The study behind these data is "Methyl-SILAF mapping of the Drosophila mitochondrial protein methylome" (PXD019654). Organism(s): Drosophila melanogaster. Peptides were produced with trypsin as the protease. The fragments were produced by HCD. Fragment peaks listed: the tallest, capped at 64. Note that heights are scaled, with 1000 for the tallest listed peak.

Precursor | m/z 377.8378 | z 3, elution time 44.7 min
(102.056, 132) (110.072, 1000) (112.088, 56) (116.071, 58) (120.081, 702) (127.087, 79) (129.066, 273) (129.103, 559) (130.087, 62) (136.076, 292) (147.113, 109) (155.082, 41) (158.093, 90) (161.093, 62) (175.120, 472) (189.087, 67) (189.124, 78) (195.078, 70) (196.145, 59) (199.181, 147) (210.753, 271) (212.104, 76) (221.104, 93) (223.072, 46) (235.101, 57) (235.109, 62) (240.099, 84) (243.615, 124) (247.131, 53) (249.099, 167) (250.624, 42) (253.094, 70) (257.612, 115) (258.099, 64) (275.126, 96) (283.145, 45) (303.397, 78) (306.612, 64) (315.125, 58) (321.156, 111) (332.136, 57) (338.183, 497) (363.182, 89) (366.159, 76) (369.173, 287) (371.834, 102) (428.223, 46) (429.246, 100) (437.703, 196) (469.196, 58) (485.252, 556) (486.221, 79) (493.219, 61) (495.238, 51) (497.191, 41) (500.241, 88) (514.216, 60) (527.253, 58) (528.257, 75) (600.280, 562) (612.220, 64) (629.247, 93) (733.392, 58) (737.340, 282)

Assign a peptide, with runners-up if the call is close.
EQHHDFYR
Est. probability: 0.99

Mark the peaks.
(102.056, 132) [a1+] (110.072, 1000) [imm. H] (112.088, 56) [imm. R-NH3] (116.071, 58) [?] (120.081, 702) [imm. F] (127.087, 79) [?] (129.066, 273) [?] (129.103, 559) [?] (130.087, 62) [?] (136.076, 292) [imm. Y] (147.113, 109) [?] (155.082, 41) [?] (158.093, 90) [y1-NH3+] (161.093, 62) [?] (175.120, 472) [y1+] (189.087, 67) [?] (189.124, 78) [?] (195.078, 70) [?] (196.145, 59) [?] (199.181, 147) [?] (210.753, 271) [?] (212.104, 76) [?] (221.104, 93) [?] (223.072, 46) [?] (235.101, 57) [?] (235.109, 62) [?] (240.099, 84) [b2-H2O+] (243.615, 124) [?] (247.131, 53) [internal HH-CO] (249.099, 167) [?] (250.624, 42) [?] (253.094, 70) [internal HD] (257.612, 115) [b4-H2O++] (258.099, 64) [?] (275.126, 96) [internal HH] (283.145, 45) [?] (303.397, 78) [?] (306.612, 64) [?] (315.125, 58) [b5-H2O++] (321.156, 111) [y2-NH3+] (332.136, 57) [?] (338.183, 497) [y2+] (363.182, 89) [?] (366.159, 76) [?] (369.173, 287) [y5++] (371.834, 102) [precursor-H2O+++] (428.223, 46) [?] (429.246, 100) [?] (437.703, 196) [y6++] (469.196, 58) [?] (485.252, 556) [y3+] (486.221, 79) [?] (493.219, 61) [y7-NH3++] (495.238, 51) [?] (497.191, 41) [?] (500.241, 88) [?] (514.216, 60) [b4-H2O+] (527.253, 58) [?] (528.257, 75) [?] (600.280, 562) [y4+] (612.220, 64) [?] (629.247, 93) [b5-H2O+] (733.392, 58) [?] (737.340, 282) [y5+]

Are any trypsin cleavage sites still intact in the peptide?
No site was missed.